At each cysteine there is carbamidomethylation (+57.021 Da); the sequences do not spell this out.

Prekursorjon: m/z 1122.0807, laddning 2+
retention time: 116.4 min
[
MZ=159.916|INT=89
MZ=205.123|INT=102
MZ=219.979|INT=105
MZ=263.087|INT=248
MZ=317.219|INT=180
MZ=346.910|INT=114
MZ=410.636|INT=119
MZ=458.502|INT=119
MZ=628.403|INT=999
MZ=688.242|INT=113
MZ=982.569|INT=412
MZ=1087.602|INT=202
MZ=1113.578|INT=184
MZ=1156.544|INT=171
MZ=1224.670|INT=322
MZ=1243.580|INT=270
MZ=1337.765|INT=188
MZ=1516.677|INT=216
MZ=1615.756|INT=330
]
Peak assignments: 263.087: b2, 317.219: y3, 628.403: y6, 982.569: y9-H2O, 1087.602: y10, 1113.578: parent-NH3++, 1156.544: b10, 1224.670: y11, 1243.580: b11, 1337.765: y12, 1516.677: b13, 1615.756: b14
Rank 1: MMITSQDVLHSW(ox)AVPTLGLK
Est. probability: 0.40
Neutral mass: 2242.147 Da

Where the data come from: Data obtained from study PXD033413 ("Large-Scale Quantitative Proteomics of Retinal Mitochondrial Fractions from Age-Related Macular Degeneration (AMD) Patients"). Biological source: Homo sapiens. Recorded for this sample: material: retinal pigment epithelium, organelle-enriched fraction; clinical group: early AMD (Minnesota Grading System stage 2). Digestion protease: trypsin. For these measurements the instrument was Orbitrap Fusion Lumos.